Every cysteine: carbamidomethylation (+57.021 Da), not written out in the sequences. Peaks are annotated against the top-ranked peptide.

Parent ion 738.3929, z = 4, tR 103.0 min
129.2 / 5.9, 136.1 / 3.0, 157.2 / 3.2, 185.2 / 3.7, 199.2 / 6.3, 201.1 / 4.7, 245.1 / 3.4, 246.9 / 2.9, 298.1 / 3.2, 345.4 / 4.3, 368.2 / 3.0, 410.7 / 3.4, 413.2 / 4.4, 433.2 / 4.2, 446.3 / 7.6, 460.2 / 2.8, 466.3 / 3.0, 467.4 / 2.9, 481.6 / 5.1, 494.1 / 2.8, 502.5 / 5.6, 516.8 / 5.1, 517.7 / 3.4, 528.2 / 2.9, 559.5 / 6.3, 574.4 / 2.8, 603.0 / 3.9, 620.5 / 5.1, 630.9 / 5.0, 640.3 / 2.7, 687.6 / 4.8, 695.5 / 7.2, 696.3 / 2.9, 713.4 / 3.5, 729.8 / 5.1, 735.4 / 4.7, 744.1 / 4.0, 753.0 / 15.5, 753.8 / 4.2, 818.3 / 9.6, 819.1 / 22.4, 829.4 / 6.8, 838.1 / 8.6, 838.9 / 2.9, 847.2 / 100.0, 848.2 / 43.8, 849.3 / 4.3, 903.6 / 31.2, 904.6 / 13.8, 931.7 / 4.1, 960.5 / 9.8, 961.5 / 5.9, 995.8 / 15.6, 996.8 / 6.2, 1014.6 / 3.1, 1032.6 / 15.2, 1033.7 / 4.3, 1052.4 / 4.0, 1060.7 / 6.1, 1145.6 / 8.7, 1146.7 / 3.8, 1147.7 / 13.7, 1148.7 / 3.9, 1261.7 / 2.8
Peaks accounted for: 345.4 y3; 446.3 y4; 687.6 y6; 931.7 y8; 1060.7 y9; 1147.7 y10; 753.0 y13++; 818.3 y14++; 847.2 y15++; 903.6 y16++; 995.8 y18++; 620.5 b5; 735.4 b6; 1032.6 b9; 1145.6 b10; 157.2 y1-H2O; 838.1 y15-H2O++; 1014.6 b9-H2O; 1033.7 b9 13C; 1146.7 b10 13C; 1148.7 y10 13C
Suggested sequence: YKSLQDIIAILGMDELSEEDKLTVAR
Reliability: confident, 99%
Chemical formula: C129H216N32O44S
Theoretical neutral mass: 2949.5369 Da
Bond coverage: 14 of 25
From protein: ATP synthase subunit beta (atpD, A0A1S1P256)
Stretches of unproven order: Y1-Q5, D14-L16, E19-D20, K21-L22, V24-R26

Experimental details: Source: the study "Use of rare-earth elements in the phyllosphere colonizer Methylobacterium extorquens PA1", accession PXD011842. This one is from Methylorubrum extorquens PA1. Experimental condition: strain: PA1; material: bacterial cells. The protein sample was treated with trypsin for digestion. The mass spectrometer used was Orbitrap Fusion, with HCD as the fragmentation method. Fragments were measured at unit resolution, so match them within 0.5 m/z.